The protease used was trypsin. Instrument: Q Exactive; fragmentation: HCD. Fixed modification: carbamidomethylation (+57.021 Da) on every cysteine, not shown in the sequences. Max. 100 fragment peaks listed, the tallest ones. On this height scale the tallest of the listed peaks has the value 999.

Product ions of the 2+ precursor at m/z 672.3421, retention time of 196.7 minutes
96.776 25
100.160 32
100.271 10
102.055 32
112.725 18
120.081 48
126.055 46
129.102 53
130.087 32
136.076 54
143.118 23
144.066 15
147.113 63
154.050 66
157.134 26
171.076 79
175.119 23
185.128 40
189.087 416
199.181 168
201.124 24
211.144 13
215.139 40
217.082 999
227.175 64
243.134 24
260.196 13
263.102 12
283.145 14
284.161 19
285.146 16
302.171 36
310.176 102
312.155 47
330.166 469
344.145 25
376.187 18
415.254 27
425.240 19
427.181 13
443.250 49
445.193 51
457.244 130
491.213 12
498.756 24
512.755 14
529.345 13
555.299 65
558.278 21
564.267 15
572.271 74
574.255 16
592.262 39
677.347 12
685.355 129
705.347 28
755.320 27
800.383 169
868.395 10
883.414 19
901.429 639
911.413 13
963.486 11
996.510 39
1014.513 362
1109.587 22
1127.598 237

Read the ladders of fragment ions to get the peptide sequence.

The neutral mass calculated from the precursor m/z 672.3421 and charge 2+ is 1342.670 Da.

In the y series, reading runs from the C-terminus and begins at water plus a proton (19.018):
y1 147.113: +128.095 = K
y2 310.176: +163.063 = Y
y3 457.244: +147.068 = F
y4 572.271: +115.027 = D
y5 685.355: +113.084 = L/I
y6 800.383: +115.028 = D
y7 901.429: +101.046 = T
y8 1014.513: +113.084 = L/I
y9 1127.598: +113.085 = L/I
Remaining mass between the last y ion and MH+: 216.08 = perhaps D + T, or E + S (order unknown)

b series, reading in from the N-terminus, initial value a proton (1.007):
b2 217.082: +216.075 = perhaps D + T, or E + S (order unknown)
b3 330.166: +113.084 = L/I
b4 443.250: +113.084 = L/I

Result: (216.075 Da)LLTDLDFYK, incomplete where a mass is shown. L = Leu or Ile.

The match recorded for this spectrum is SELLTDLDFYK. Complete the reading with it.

SE weighs 216.075, for the gap of 216.075.
Total: 1342.666 Da calculated, 1342.670 Da from the precursor.

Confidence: 99%
Assigned peaks: imm. E (102.055) | imm. F (120.081) | y1-H2O (129.102) | y1-NH3 (130.087) | imm. Y (136.076) | y1 (147.113) | a2 (189.087) | int(LL-CO) (199.181) | int(LT) (215.139) | b2 (217.082) | int(LL) (227.175) | int(EL) (243.134) | int(DF) (263.102) | a3 (302.171) | y2 (310.176) | b3-H2O (312.155) | b3 (330.166) | int(DLD) (344.145) | int(LDF) (376.187) | a4 (415.254) | b4-H2O (425.240) | b4 (443.250) | int(TDLD) (445.193) | y3 (457.244) | int(DLDF) (491.213) | y8-H2O²⁺ (498.756) | y9-H2O²⁺ (555.299) | y4 (572.271) | y5 (685.355) | y6 (800.383) | y7-H2O (883.414) | y7 (901.429) | y8-H2O (996.510) | y8 (1014.513) | y9-H2O (1109.587) | y9 (1127.598)